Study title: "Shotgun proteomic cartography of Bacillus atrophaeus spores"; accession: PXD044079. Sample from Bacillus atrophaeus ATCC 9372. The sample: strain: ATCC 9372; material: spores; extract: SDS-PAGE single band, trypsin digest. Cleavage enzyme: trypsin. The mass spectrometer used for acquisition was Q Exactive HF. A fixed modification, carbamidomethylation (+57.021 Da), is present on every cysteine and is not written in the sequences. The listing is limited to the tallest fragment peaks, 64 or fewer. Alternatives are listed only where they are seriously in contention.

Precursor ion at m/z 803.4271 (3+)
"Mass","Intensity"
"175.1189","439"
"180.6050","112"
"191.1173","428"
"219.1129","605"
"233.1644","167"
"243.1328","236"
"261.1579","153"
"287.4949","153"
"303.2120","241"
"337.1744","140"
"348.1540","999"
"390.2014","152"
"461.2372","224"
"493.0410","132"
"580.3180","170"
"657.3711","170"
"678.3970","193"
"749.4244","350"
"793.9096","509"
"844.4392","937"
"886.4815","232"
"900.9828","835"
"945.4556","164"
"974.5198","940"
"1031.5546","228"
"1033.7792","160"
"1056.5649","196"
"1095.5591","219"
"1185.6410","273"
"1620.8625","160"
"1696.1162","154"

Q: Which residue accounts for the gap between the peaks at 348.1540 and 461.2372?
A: The residue mass of leucine or isoleucine (L/I) is 113.0841, which matches the gap of 113.0832.

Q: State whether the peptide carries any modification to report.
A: None.

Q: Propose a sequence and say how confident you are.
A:
  FAELFLTSDAKEGIHAFVEKR (prob. 99%)

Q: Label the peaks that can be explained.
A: 348.1540 (b3); 974.5198 (y17^2+); 844.4392 (y15^2+); 900.9828 (y16^2+); 219.1129 (b2); 793.9096 (y14^2+); 175.1189 (y1); 191.1173 (a2); 749.4244 (y6); 1185.6410 (y10); 303.2120 (y2); 243.1328 (int. EL); 886.4815 (y7); 461.2372 (b4); 678.3970 (y5); 657.3711 (y11^2+); 233.1644 (int. LF-CO); 261.1579 (int. LF); 390.2014 (int. ELF)

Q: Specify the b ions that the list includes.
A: b2, b3 and b4.